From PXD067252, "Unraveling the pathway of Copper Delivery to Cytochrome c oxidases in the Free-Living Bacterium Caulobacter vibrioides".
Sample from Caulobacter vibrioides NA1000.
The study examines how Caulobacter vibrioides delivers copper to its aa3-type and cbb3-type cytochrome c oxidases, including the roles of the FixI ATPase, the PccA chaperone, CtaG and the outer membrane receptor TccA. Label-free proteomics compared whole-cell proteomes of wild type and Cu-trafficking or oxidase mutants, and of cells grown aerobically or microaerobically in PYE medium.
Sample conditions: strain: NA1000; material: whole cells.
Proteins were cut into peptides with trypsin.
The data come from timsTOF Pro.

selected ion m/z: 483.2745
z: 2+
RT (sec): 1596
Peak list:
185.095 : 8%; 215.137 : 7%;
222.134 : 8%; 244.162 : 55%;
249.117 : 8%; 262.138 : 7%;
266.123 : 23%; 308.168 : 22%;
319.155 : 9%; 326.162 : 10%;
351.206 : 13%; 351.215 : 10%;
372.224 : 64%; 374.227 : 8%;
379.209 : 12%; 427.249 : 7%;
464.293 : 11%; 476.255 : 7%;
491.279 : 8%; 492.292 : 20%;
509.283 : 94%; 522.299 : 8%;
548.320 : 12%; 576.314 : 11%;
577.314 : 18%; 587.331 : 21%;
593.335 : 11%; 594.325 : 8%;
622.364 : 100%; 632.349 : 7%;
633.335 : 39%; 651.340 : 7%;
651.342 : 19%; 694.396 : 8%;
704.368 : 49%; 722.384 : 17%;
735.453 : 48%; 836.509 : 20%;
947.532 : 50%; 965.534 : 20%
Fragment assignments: 244.16: y2, 372.22: y4, 509.28: y5, 622.36: y6, 735.45: y7, 836.51: y8, 594.33: b5, 651.34: b6, 722.38: b7, 576.31: b5-H2O, 633.34: b6-H2O, 704.37: b7-H2O, 215.14: internal-TL, 266.12: internal-HGA, 379.21: internal-LHGA
Leading candidate: ETLLHGAPK (prob. 50%) or ETILHGAPK (prob. 50%)
The I/L forms fit the peaks equally well.
Neutral mass: 964.534 Da